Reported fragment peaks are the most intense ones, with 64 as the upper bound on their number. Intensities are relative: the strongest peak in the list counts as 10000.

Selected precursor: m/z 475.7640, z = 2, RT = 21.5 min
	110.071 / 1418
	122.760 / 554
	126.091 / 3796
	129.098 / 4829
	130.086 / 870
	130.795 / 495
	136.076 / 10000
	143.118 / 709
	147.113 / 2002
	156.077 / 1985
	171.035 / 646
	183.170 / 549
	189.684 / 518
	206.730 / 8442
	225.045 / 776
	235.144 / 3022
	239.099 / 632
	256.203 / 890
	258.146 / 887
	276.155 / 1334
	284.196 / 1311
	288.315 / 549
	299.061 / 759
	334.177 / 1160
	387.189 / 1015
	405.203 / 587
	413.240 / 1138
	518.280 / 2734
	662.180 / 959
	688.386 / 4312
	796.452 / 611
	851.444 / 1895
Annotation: 147.113 -> y1, 688.386 -> y6, 851.444 -> y7, 334.177 -> b3, 130.086 -> y1-NH3, 235.144 -> a2, 136.076 -> immonium Y
Best hit: VYAIELDK (confidence 75%); or another sequence or form (confidence 25%)
Neutral mass: 949.513 Da

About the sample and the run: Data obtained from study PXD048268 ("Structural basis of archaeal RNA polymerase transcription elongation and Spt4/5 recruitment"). The sample is from Pyrococcus furiosus. His-tag pulldown on MagneHis beads from lysed cells, acetone precipitation, SDS-PAGE with 23 gel slices, in-gel trypsin digestion, C18 nanoLC, Q Exactive HF DDA Top30; Mascot-merged results per lane. Recorded for this sample: strain: HisOnly; material: His-tag affinity eluate from cell lysate; genotype: plasmid expressing 6xHis-tag only; treatment: pulldown bait: His-tag only (control); time: 12 hours growth; medium: half-strength SME with yeast extract, peptone, pyruvate; setting: 95 °C, anaerobic. Proteins were proteolysed with trypsin. Spectra from Q Exactive HF.